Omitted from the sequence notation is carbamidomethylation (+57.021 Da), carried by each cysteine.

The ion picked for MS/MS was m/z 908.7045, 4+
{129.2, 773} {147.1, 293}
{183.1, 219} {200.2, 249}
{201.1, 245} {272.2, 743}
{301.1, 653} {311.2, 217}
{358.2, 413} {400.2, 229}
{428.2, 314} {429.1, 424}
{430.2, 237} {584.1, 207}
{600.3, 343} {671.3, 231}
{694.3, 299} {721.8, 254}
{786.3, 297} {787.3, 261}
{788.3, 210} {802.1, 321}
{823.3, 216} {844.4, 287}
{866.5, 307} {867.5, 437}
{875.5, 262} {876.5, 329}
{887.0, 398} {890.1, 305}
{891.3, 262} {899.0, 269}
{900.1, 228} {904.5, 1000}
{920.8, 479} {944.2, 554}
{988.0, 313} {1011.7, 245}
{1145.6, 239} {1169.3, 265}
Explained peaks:
mz,ion
129.2,y1-H2O
147.1,y1
183.1,b2-NH3
200.2,b2
301.1,y3
311.2,b3-H2O
358.2,y4
400.2,a4
428.2,b4
429.1,y5
600.3,b6
671.3,b7
694.3,y8
786.3,b23(3+)
823.3,y9
867.5,y17(2+)
887.0,y26(3+)
899.0,b26(3+)
904.5,precursor-H2O(4+)
920.8,y27(3+)
944.2,y28(3+)
988.0,y29(3+)
1011.7,y30(3+)
Assignment: KAEVTAAMATPARPGTTEDATERPLQDEPPAAGPGK
Posterior probability: 90%
Competing matches: none
Calculated monoisotopic mass: 3630.7948 Da
Precursor mass error: -1.6 ppm
Protein: Zinc finger CCHC domain-containing protein 3 (Zcchc3, Q8BPK2)
Species: Mus musculus
Measured neutral mass: 3630.789 Da
Order not fixed by the main ion series: K1-A2, E3-V4, T5-A6, P11-D19, A20-R23, P24-Q26, P29-A31, P34-G35

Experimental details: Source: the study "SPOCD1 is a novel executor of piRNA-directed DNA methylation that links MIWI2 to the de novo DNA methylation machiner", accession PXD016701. The sample was obtained from Mus musculus. enzyme=trypsin. MS2 spectra: HCD, acquired on Orbitrap Fusion Lumos. Expect fragment mass errors of up to 0.5 m/z.